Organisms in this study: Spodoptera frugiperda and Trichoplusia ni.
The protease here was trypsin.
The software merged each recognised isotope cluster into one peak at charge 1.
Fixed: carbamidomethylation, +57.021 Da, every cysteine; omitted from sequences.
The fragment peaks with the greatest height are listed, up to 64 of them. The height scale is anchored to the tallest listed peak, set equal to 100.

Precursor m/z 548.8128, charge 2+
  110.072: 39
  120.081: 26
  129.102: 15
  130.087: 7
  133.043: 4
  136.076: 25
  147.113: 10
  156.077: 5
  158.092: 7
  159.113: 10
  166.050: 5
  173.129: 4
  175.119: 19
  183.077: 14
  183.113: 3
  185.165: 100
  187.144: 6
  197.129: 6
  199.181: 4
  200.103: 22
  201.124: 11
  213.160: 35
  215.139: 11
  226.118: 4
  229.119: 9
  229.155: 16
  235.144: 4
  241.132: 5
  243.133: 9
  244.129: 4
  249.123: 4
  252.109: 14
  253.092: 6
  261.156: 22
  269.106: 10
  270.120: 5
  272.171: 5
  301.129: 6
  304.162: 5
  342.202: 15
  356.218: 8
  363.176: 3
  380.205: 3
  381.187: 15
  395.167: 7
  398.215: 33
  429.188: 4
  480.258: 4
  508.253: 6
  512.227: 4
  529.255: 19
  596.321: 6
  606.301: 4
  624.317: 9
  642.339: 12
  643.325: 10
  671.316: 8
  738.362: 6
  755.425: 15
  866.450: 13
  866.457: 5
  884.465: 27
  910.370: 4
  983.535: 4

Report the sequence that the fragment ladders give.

The neutral mass is 1095.611 Da for the 2+ precursor at m/z 548.8128.

The y series goes from the C-terminus, and its starting value is water plus a proton (19.018):
y1 147.113: +128.095 = K
y2 261.156: +114.043 = N
y3 398.215: +137.059 = H
y4 529.255: +131.040 = M
y5 642.339: +113.084 = L/I
y6 755.425: +113.086 = L/I
y7 884.465: +129.040 = E
y8 983.535: +99.070 = V
Gap between the last y ion and the whole peptide (MH+): 113.08 = L/I

b ions, from the N-terminus, starting at a proton (1.007):
b2 213.160: +212.153 = a gap (could be L/I + V, in either order)
b3 342.202: +129.042 = E

Sequence matched: LVELLMHNK (theoretical mass 1095.611 Da). The steps do not tell L from I, so the letters chosen there are not shown by the ladders.

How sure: 0.99
Assignments: immonium H at 110.072, y1-H2O at 129.102, y1-NH3 at 130.087, y1 at 147.113, a2 at 185.165, internal VE-CO at 201.124, b2 at 213.160, internal EL-CO at 215.139, internal VE at 229.119, internal EL at 243.133, y2-NH3 at 244.129, internal HN at 252.109, y2 at 261.156, internal MH at 269.106, b3 at 342.202, internal ELL at 356.218, y3-H2O at 380.205, y3-NH3 at 381.187, y3 at 398.215, y4-NH3 at 512.227, y4 at 529.255, y5 at 642.339, y6 at 755.425, y7-H2O at 866.457, y7 at 884.465, y8 at 983.535